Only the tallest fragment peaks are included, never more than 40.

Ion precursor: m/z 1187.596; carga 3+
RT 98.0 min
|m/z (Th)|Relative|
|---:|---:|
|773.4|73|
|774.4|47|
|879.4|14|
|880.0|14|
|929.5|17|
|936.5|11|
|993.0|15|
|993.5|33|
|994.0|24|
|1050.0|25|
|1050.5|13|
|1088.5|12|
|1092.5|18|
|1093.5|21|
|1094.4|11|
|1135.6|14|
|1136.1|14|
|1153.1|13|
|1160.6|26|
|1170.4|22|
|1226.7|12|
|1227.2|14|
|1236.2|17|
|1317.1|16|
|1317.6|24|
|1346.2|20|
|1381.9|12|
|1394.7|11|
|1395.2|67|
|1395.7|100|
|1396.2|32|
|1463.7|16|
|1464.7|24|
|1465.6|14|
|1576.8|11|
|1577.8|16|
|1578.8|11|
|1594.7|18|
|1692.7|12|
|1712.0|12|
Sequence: (tmtpro)-DGGLVTHWANATSAALDLGGGTVYGVPWDEAR, probability 0.90
Modified residues: a TMTpro tag on the N-terminus; Molecular formula: C152[13C]7H239N41[15N]2O50; Explained intensity: 32%; Backbone bonds with an ion: 7 of 31; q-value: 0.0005; Protein match: Acyl-CoA:diacylglycerol acyltransferase (KY5_0218c, A0A291Q153); Position in protein: 209-240; Neutral mass: 3559.766 Da
Ion assignments: 773.4 is y6, 774.4 is y6 iso1, 929.5 is y8, 993.5 is b17²⁺, 1092.5 is y9, 1135.6 is b21²⁺, 1160.6 is y23²⁺, 1317.1 is b24²⁺, 1394.7 is b26²⁺, 1463.7 is y14, 1576.8 is y15

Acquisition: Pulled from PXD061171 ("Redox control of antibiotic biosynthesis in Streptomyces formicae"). Sample origin: Streptomyces formicae. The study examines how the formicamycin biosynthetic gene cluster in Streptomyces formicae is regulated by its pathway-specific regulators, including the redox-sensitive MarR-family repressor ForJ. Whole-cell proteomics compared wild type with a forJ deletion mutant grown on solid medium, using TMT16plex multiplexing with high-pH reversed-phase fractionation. Experimental condition: material: whole-cell biomass; medium: SFM agar; time: 5 days growth. Protease for the digest: trypsin. Run on Orbitrap Eclipse, fragmented with CID. Fragments were measured at unit resolution, so match them within 0.5 m/z.